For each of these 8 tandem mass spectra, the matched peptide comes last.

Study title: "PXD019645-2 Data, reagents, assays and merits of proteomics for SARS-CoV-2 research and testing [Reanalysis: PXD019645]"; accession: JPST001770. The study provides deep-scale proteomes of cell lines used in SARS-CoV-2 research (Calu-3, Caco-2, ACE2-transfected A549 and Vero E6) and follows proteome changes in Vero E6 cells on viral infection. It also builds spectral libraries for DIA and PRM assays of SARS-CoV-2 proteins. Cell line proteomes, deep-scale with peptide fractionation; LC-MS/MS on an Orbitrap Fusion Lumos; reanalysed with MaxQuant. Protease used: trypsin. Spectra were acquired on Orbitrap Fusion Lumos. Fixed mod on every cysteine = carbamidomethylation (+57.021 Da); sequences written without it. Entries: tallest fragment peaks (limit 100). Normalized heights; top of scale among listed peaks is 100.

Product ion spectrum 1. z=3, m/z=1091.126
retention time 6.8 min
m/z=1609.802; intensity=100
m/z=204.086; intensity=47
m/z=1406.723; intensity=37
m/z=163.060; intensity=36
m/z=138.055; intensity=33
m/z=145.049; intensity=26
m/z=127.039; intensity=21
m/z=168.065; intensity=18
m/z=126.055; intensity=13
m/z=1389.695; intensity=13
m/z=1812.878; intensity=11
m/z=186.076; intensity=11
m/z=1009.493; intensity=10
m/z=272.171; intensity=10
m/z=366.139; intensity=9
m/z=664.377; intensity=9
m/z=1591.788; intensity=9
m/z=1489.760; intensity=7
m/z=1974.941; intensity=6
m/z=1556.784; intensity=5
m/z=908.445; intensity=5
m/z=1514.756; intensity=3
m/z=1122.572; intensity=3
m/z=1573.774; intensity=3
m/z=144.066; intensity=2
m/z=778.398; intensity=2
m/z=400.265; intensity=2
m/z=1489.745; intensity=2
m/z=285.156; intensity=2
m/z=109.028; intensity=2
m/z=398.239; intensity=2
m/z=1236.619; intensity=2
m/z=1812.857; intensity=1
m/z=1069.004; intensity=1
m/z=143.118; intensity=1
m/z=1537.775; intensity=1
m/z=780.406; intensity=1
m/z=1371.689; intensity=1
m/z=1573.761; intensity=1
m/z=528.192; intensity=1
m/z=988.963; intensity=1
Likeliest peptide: GLN[Glycan:HexNAc2Hex9]LTEDTYKPR - 90%
Order not fixed by the main ion series: G1-L2, E6-D7, T8-Y9, P11-R12
Explained peaks: 138.055: oxonium HexNAc fragment, 143.118: a2+, 144.066: oxonium HexNAc fragment, 168.065: oxonium HexNAc-2H2O, 186.076: oxonium HexNAc-H2O, 204.086: oxonium HexNAc, 272.171: y2+, 285.156: b3+, 366.139: oxonium HexHexNAc, 398.239: b4+, 400.265: y3+, 528.192: oxonium Hex2HexNAc, 664.377: y5+, 908.445: y7+, 1009.493: y8+, 1069.004: Y4++, 1122.572: y9+, 1236.619: y10+, 1406.723: Y0+, 1609.802: Y1+, 1812.878: Y2+, 1974.941: Y3+

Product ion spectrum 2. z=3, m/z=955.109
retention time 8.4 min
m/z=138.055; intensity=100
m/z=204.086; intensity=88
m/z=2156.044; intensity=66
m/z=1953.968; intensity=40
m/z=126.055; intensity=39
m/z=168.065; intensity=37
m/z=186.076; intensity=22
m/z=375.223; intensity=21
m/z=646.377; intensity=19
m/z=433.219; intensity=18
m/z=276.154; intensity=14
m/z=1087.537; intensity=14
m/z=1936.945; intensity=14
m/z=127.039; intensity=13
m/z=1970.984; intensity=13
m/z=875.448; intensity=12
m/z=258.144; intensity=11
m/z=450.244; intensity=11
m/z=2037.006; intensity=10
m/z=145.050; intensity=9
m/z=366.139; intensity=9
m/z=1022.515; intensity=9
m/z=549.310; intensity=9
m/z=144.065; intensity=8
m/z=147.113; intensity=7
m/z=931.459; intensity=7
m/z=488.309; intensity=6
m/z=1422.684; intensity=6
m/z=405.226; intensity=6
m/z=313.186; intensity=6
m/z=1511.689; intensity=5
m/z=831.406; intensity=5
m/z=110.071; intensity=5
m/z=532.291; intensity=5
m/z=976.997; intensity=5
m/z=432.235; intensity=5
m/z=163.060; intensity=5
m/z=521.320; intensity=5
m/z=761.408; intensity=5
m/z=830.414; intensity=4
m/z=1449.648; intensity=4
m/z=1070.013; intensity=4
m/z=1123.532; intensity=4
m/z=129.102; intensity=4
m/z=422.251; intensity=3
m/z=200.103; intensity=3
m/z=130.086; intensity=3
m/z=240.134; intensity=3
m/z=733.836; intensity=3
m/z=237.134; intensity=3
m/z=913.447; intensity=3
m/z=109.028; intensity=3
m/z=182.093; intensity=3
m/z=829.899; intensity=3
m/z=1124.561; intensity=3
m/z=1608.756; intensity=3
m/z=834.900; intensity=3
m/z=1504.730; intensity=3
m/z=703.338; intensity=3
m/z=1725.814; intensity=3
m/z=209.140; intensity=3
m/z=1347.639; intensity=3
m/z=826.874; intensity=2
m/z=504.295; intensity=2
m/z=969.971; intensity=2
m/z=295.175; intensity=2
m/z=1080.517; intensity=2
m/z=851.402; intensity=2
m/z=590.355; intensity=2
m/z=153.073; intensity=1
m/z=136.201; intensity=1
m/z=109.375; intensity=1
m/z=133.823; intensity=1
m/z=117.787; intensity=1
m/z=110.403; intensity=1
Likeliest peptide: QAIHVGN[Glycan:HexNAc2Hex3]QTFNDGTIVEK - 90%
Order not fixed by the main ion series: Q1-A2, G6-T9, G13-T14
Explained peaks: 110.071: H immonium, 129.102: y1-H2O+, 130.086: y1-NH3+, 138.055: oxonium HexNAc fragment, 144.065: oxonium HexNAc fragment, 147.113: y1+, 168.065: oxonium HexNAc-2H2O, 182.093: b2-H2O+, 186.076: oxonium HexNAc-H2O, 200.103: b2+, 204.086: oxonium HexNAc, 209.140: HV-CO internal, 237.134: HV internal, 258.144: y2-H2O+, 276.154: y2+, 295.175: b3-H2O+, 313.186: b3+, 366.139: oxonium HexHexNAc, 375.223: y3+, 422.251: a4+, 432.235: b4-H2O+, 433.219: b4-NH3+, 450.244: b4+, 488.309: y4+, 521.320: a5+, 532.291: b5-NH3+, 549.310: b5+, 646.377: y6+, 733.836: b14-NH3++, 761.408: y7+, 829.899: y15++, 830.414: b8-H2O+, 831.406: b8-NH3+, 875.448: y8+, 913.447: y17-NH3++, 931.459: b9-H2O+, 1022.515: y9+, 1087.537: Y1++, 1347.639: y12-H2O+, 1422.684: y13+, 1504.730: y14-NH3+, 1970.984: Y0+

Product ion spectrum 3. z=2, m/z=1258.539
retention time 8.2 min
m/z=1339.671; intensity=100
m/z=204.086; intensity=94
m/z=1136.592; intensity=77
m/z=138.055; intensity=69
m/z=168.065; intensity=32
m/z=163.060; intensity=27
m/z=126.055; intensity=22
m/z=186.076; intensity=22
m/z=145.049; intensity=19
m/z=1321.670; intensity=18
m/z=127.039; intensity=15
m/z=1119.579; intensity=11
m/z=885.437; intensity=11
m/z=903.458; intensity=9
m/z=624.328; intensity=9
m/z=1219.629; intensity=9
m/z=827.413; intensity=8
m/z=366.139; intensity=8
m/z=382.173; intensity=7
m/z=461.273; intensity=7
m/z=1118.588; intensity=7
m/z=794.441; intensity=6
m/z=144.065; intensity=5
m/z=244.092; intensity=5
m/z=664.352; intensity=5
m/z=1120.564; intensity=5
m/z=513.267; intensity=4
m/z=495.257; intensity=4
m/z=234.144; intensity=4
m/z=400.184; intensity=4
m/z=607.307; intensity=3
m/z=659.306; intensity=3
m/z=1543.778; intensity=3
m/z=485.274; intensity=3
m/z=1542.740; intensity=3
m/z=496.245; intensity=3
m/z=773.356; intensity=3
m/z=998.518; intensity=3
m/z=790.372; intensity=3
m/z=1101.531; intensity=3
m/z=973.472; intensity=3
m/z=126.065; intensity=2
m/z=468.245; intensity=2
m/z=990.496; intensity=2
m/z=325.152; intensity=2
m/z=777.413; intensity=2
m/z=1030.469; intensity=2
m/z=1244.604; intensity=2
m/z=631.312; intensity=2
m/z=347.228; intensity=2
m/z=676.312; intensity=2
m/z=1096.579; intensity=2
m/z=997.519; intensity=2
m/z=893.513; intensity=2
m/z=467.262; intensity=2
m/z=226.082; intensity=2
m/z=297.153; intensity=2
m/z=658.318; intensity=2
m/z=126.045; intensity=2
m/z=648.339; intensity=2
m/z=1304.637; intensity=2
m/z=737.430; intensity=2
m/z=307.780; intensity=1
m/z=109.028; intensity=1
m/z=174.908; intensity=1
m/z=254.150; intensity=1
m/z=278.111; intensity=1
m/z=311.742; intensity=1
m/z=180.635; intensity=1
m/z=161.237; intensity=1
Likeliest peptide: ENVGIYN[Glycan:HexNAc2Hex6]LSK picked at isotope +1 - 90%
Order not fixed by the main ion series: E1-N2
Explained peaks: 138.055: oxonium HexNAc fragment, 144.065: oxonium HexNAc fragment, 168.065: oxonium HexNAc-2H2O, 186.076: oxonium HexNAc-H2O, 204.086: oxonium HexNAc, 226.082: b2-H2O+, 234.144: y2+, 244.092: b2+, 325.152: b3-H2O+, 347.228: y3+, 366.139: oxonium HexHexNAc, 382.173: b4-H2O+, 400.184: b4+, 461.273: y4+, 485.274: a5+, 495.257: b5-H2O+, 496.245: b5-NH3+, 513.267: b5+, 607.307: y5-NH3+, 624.328: y5+, 658.318: b6-H2O+, 659.306: b6-NH3+, 737.430: y6+, 773.356: b7-NH3+, 777.413: y7-NH3+, 790.372: b7+, 794.441: y7+, 885.437: b8-H2O+, 893.513: y8+, 903.458: b8+, 973.472: b9-NH3+, 990.496: b9+, 1136.592: Y0+, 1339.671: Y1+, 1542.740: Y2+

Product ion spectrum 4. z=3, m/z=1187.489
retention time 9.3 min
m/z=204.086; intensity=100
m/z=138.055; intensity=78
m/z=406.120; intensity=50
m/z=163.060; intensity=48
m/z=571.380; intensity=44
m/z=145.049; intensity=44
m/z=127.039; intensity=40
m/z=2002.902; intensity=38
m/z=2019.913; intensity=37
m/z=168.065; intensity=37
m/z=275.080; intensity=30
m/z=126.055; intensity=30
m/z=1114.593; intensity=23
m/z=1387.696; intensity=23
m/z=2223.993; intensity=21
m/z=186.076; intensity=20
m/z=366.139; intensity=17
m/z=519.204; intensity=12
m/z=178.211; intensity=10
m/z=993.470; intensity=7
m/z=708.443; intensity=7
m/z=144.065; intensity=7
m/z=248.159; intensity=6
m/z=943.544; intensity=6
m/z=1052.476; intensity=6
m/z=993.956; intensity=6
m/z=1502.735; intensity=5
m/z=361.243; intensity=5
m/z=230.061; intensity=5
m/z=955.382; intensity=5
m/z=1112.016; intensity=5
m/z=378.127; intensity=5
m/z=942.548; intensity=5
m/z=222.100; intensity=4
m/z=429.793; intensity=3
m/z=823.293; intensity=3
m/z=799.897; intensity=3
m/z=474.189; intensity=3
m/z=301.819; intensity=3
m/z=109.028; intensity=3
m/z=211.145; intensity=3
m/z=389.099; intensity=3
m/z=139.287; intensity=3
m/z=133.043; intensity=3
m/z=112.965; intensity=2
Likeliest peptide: CNMIN[Glycan:HexNAc2Hex7]GTDGDSFHPLITK - 90%
Order not fixed by the main ion series: C1-N2, G6-D8, G9-D10, S11-F12, P14-L15, T17-K18
Explained peaks: 133.043: a1+, 138.055: oxonium HexNAc fragment, 144.065: oxonium HexNAc fragment, 168.065: oxonium HexNAc-2H2O, 186.076: oxonium HexNAc-H2O, 204.086: oxonium HexNAc, 211.145: PL internal, 248.159: y2+, 275.080: b2+, 361.243: y3+, 366.139: oxonium HexHexNAc, 378.127: a3+, 389.099: b3-NH3+, 406.120: b3+, 519.204: b4+, 571.380: y5+, 708.443: y6+, 942.548: y8+, 1112.016: Y1++, 1114.593: y10+, 1387.696: y13+, 2019.913: Y0+

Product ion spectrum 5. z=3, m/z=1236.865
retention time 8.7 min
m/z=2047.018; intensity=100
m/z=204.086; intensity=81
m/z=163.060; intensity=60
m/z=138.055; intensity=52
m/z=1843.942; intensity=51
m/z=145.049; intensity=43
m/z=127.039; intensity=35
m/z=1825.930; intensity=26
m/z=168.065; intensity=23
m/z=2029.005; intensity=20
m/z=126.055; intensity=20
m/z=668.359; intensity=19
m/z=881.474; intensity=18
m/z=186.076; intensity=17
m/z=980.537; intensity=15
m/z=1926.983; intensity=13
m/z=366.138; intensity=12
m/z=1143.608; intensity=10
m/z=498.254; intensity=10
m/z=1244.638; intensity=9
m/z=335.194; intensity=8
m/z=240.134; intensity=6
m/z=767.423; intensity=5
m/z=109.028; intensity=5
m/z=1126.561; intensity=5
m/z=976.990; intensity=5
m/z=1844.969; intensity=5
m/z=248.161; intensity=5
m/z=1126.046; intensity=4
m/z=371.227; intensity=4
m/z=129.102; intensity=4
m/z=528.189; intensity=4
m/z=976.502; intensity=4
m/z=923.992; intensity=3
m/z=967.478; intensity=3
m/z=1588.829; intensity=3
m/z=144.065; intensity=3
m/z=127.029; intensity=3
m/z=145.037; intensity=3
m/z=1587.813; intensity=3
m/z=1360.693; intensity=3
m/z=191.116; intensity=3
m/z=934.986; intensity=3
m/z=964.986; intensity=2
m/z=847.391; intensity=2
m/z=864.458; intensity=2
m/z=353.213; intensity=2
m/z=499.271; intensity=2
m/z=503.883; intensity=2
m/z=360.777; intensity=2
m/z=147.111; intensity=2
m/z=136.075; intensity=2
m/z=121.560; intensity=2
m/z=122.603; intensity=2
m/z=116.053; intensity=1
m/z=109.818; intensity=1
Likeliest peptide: EKLN[Glycan:HexNAc2Hex9]DTYVNVGLYSTK - 90%
Order not fixed by the main ion series: E1-L3, N4-D5, G11-L12
Explained peaks: 129.102: y1-H2O+, 136.075: Y immonium, 138.055: oxonium HexNAc fragment, 144.065: oxonium HexNAc fragment, 147.111: y1+, 168.065: oxonium HexNAc-2H2O, 186.076: oxonium HexNAc-H2O, 204.086: oxonium HexNAc, 240.134: b2-H2O+, 248.161: y2+, 335.194: y3+, 353.213: b3-H2O+, 366.138: oxonium HexHexNAc, 371.227: b3+, 498.254: y4+, 528.189: oxonium Hex2HexNAc, 668.359: y6+, 767.423: y7+, 847.391: b7-NH3+, 864.458: y8-NH3+, 881.474: y8+, 980.537: y9+, 1126.561: y10-NH3+, 1143.608: y10+, 1244.638: y11+, 1843.942: Y0+, 2047.018: Y1+

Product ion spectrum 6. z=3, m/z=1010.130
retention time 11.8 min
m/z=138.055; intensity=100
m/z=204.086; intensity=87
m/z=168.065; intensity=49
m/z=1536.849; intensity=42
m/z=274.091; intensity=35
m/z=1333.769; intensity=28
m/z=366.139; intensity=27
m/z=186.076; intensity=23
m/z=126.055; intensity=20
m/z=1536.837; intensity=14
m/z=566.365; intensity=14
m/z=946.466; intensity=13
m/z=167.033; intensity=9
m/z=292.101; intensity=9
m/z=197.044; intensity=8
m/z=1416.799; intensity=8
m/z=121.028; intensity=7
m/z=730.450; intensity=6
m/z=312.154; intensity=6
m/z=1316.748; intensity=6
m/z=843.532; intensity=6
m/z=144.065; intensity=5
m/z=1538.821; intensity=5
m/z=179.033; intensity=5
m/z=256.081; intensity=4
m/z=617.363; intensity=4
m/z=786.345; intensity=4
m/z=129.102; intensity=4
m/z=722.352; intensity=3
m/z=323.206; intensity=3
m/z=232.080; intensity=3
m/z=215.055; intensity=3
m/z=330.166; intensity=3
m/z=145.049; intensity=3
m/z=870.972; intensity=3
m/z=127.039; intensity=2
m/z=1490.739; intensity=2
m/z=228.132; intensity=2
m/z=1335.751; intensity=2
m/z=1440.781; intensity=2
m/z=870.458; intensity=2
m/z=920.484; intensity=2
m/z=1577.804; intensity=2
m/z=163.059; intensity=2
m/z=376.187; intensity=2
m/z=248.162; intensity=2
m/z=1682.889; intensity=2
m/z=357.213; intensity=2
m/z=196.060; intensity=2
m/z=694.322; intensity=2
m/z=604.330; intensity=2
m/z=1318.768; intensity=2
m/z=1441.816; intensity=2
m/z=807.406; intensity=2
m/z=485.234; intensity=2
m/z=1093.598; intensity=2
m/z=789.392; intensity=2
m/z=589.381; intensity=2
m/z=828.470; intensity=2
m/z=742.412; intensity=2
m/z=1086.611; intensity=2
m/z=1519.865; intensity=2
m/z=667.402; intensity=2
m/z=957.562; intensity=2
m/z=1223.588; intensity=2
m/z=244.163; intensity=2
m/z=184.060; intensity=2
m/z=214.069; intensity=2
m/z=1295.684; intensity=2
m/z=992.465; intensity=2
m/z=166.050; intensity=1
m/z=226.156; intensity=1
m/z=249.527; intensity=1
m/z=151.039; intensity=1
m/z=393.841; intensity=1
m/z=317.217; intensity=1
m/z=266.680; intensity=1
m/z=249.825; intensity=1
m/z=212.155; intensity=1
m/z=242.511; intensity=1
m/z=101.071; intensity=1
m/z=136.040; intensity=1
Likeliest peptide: KLDFIILN[Glycan:HexNAc3Hex4Fuc1NeuAc1]ETK - 90%
Order not fixed by the main ion series: K1-D3, F4-I5, T10-K11
Explained peaks: 129.102: y1-H2O+, 138.055: oxonium HexNAc fragment, 144.065: oxonium HexNAc fragment, 168.065: oxonium HexNAc-2H2O, 186.076: oxonium HexNAc-H2O, 204.086: oxonium HexNAc, 228.132: LN internal, 248.162: y2+, 274.091: oxonium NeuAc-H2O, 292.101: oxonium NeuAc, 357.213: b3+, 366.139: oxonium HexHexNAc, 376.187: LDF internal, 604.330: y5+, 617.363: b5+, 730.450: b6+, 843.532: b7+, 870.458: Y2++, 957.562: b8+, 1086.611: b9+, 1333.769: Y0+, 1536.849: Y1+, 1682.889: Y1+Fuc+

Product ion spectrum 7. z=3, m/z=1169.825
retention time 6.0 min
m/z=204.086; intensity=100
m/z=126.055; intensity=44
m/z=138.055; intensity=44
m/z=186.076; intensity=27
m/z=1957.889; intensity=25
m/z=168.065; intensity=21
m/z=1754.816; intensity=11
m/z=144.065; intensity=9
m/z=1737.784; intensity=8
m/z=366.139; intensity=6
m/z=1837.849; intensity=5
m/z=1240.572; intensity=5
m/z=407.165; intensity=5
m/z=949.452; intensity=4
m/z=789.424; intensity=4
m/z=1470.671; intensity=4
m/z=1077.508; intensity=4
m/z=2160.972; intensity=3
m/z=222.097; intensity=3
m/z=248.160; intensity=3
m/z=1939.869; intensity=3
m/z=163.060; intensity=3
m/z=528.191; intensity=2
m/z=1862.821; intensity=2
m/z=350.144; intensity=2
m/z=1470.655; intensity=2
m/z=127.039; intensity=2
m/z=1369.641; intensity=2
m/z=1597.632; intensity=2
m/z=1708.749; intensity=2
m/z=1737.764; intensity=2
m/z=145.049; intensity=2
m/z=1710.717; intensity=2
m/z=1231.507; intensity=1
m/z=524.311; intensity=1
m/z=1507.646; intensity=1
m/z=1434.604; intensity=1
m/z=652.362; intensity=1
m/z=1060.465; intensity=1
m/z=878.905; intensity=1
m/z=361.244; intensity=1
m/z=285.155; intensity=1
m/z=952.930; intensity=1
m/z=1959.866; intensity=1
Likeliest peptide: GNITEYQCHQYITK with an N-glycan of about 1753 Da, composition not settled - 90%
Explained peaks: 138.055: oxonium HexNAc fragment, 144.065: oxonium HexNAc fragment, 168.065: oxonium HexNAc-2H2O, 186.076: oxonium HexNAc-H2O, 204.086: oxonium HexNAc, 248.160: y2+, 285.155: b3+, 361.244: y3+, 366.139: oxonium HexHexNAc, 524.311: y4+, 528.191: oxonium Hex2HexNAc, 652.362: y5+, 789.424: y6+, 949.452: y7+, 1077.508: y8+, 1231.507: b10+, 1240.572: y9+, 1369.641: y10+, 1470.671: y11+, 1507.646: b12+, 1754.816: Y0+, 1957.889: Y1+, 2160.972: Y2+

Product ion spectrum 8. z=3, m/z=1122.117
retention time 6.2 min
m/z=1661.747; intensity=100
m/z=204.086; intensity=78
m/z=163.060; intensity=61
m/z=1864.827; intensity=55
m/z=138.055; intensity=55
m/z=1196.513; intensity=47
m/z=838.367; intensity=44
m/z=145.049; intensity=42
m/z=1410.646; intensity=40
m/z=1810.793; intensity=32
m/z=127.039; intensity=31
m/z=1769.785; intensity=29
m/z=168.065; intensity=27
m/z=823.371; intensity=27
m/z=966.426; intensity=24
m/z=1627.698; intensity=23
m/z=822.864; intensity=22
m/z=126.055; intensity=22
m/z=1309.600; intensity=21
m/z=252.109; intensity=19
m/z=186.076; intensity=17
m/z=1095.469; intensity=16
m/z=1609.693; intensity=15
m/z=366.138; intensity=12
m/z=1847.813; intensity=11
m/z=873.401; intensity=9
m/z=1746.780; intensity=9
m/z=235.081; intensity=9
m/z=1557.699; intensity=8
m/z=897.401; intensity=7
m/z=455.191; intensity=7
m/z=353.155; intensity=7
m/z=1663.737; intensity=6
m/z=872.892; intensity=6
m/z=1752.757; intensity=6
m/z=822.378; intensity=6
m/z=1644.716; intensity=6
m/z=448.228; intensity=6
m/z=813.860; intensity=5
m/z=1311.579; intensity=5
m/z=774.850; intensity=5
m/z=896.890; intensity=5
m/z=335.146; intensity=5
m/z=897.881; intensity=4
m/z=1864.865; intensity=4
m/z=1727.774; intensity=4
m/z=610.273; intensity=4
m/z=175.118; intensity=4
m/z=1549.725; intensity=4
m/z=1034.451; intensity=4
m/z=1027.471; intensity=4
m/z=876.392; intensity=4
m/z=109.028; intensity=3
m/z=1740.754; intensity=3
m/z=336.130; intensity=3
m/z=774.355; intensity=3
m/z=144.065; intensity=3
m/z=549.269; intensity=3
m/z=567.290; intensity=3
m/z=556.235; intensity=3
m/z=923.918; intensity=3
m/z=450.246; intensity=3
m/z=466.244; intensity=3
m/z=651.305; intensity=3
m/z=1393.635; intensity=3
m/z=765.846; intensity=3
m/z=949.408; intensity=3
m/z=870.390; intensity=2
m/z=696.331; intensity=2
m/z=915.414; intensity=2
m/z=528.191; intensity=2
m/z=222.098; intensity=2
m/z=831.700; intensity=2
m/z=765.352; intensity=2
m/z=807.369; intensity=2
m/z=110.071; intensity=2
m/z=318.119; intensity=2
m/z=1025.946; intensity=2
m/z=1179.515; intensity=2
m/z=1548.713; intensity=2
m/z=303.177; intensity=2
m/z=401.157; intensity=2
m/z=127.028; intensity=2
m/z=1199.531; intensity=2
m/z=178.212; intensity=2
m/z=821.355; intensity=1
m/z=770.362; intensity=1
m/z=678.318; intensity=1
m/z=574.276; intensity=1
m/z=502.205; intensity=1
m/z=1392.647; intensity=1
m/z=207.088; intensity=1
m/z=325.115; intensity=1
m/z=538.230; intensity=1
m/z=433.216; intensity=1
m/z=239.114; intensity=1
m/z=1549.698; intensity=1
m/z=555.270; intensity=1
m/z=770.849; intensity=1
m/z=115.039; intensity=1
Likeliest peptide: N[Glycan:HexNAc2Hex8]HTITEQPMCFQR - 90%
Order not fixed by the main ion series: P8-M9
Explained peaks: 110.071: H immonium, 138.055: oxonium HexNAc fragment, 144.065: oxonium HexNAc fragment, 168.065: oxonium HexNAc-2H2O, 175.118: y1+, 186.076: oxonium HexNAc-H2O, 204.086: oxonium HexNAc, 235.081: b2-NH3+, 239.114: HT internal, 252.109: b2+, 303.177: y2+, 335.146: b3-H2O+, 336.130: b3-NH3+, 353.155: b3+, 366.138: oxonium HexHexNAc, 433.216: y3-NH3+, 448.228: b4-H2O+, 450.246: y3+, 466.244: b4+, 528.191: oxonium Hex2HexNAc, 549.269: b5-H2O+, 567.290: b5+, 610.273: y4+, 678.318: b6-H2O+, 696.331: b6+, 765.352: y12-H2O++, 765.846: y12-NH3++, 774.355: y12++, 774.850: y12++ iso1, 807.369: b7-NH3+, 838.367: y6+, 949.408: y7-NH3+, 966.426: y7+, 1034.451: Y2++, 1095.469: y8+, 1196.513: y9+, 1309.600: y10+, 1392.647: y11-H2O+, 1393.635: y11-NH3+, 1410.646: y11+, 1661.747: Y0+, 1864.827: Y1+